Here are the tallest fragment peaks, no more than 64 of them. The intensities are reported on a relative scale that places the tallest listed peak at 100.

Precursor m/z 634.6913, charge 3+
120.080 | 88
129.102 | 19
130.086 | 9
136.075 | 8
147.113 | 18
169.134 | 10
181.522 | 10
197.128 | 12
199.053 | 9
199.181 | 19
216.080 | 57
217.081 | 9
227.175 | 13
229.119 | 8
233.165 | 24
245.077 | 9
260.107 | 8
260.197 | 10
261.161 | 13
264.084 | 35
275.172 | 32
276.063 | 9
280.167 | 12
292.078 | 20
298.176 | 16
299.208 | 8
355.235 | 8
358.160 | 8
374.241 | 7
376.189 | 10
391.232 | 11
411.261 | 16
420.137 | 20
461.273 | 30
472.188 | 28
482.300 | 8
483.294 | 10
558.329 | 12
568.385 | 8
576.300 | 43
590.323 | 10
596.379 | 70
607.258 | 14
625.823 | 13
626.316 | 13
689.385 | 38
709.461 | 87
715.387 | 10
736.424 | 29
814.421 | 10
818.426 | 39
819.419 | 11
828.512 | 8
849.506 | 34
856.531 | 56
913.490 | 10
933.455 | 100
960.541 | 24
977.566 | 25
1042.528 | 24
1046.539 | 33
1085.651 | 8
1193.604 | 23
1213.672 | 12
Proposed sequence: KVAPSIIFIDEIDSVGAK (almost certain, 99%)
PTMs: none
Calculated monoisotopic mass: 1901.0510 Da
Error: +0.6 ppm
Peaks accounted for: 147.113 -> y1, 275.172 -> y3, 374.241 -> y4, 461.273 -> y5, 576.300 -> y6, 689.385 -> y7, 818.426 -> y8, 933.455 -> y9, 1046.539 -> y10, 1193.604 -> y11, 299.208 -> b3, 483.294 -> b5, 596.379 -> b6, 709.461 -> b7, 355.235 -> b7++, 856.531 -> b8, 129.102 -> y1-H2O, 130.086 -> y1-NH3, 568.385 -> a6, 199.181 -> II-CO internal, 217.081 -> DE-CO internal, 227.175 -> II internal, 229.119 -> ID internal, 233.165 -> IF-CO internal, 245.077 -> DE internal, 261.161 -> IF internal, 280.167 -> PSI-H2O internal, 298.176 -> PSI internal, 358.160 -> IDE internal, 376.189 -> FID internal, 411.261 -> PSII internal, 558.329 -> PSIIF internal, 120.080 -> F immonium

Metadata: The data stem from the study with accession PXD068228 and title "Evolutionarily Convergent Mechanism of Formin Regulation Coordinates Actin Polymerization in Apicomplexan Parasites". Organism(s): Toxoplasma gondii ME49. The sample: strain: ME49; extract: in-gel tryptic digest. The sample was digested using trypsin. The data come from Orbitrap Eclipse.